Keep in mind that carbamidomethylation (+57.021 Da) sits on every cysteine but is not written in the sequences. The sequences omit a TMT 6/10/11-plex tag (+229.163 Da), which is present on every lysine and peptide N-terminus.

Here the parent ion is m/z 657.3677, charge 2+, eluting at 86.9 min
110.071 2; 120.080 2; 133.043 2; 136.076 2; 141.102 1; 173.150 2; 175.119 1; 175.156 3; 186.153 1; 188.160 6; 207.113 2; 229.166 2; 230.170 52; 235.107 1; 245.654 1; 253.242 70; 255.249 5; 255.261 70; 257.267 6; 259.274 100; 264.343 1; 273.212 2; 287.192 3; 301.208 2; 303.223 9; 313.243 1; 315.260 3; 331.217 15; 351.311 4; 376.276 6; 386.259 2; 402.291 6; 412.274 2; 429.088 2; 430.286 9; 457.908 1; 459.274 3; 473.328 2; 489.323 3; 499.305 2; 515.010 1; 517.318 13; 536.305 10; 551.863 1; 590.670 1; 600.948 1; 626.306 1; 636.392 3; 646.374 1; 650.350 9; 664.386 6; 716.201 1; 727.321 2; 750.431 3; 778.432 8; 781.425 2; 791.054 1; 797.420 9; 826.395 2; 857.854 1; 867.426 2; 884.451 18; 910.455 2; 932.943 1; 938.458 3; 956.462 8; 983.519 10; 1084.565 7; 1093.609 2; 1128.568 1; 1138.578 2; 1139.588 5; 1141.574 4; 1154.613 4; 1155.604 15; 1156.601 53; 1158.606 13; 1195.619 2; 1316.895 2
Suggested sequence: TVSFNCK
Probability: 99%
Close rivals: none
Modified residues: only the fixed ones
Elemental formula: C52[13C]8H98N12[15N]2O16S
Backbone bonds with an ion: 6 of 6
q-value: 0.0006
Protein: Zinc finger RNA-binding protein (MGAL_10B066543, A0A8B6FFE1)
Precursor neutral mass: 1312.721 Da
Identified fragments: 120.080 (imm. F), 133.043 (imm. C(cam)), 230.170 (tag ion), 303.223 (a1), 331.217 (b1), 376.276 (y1), 402.291 (a2), 412.274 (b2-18), 430.286 (b2), 489.323 (a3), 499.305 (b3-18), 517.318 (b3), 536.305 (y2), 636.392 (a4), 646.374 (b4-18), 650.350 (y3), 664.386 (b4), 750.431 (a5), 778.432 (b5), 797.420 (y4), 867.426 (y5-17), 884.451 (y5), 938.458 (b6), 983.519 (y6)

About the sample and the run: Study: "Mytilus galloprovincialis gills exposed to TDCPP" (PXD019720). The origin of the sample is Mytilus galloprovincialis. Conditions of this sample: run type: fraction series; material: gills; mixed conditions: control, solvent control (acetone) and TDCPP 10 µg/L at 7 and 28 days; extract: high pH reversed-phase peptide fraction; fraction: fraction 7. Protein cleavage by trypsin. These spectra were measured on LTQ Orbitrap Elite.